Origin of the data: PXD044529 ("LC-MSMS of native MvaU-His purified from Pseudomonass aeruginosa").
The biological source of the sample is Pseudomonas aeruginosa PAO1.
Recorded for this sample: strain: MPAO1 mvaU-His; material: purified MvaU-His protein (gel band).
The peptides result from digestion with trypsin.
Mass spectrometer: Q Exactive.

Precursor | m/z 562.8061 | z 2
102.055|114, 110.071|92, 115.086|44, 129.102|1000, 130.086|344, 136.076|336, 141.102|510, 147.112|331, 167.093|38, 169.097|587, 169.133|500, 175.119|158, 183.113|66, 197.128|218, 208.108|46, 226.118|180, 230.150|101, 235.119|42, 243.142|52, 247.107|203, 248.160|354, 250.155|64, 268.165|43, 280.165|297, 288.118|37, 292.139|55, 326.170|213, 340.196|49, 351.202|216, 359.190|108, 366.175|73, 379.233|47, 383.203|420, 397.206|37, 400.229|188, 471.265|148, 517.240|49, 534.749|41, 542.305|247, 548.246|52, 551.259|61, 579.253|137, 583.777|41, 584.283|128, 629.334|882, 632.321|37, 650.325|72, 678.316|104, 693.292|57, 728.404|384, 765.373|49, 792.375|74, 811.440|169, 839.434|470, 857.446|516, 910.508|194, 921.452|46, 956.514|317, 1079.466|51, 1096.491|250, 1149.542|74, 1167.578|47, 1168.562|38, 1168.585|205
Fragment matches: 141.10 a2, 169.10 b2, 169.13 internal PV-CO, 175.12 y1, 197.13 internal PV, 226.12 internal PQ, 250.16 b3-H2O, 268.17 b3, 326.17 internal PVT[Formyl], 383.20 y3-NH3, 397.21 b4, 400.23 y3, 471.27 y4, 542.31 y5, 629.33 y6, 728.40 y7, 839.43 y8-H2O, 857.45 y8, 956.51 y9
Assignment: APVT[Formyl]VSAAPQR, 90%
Modified residues: formylation on T4
Elemental formula: C48H81N15O16
Theoretical neutral mass: 1123.5986 Da
Error: -0.8 ppm
Share of listed intensity explained: 50%
Neutral mass: 1123.598 Da
Order taken from the database: A1-P2, P9-Q10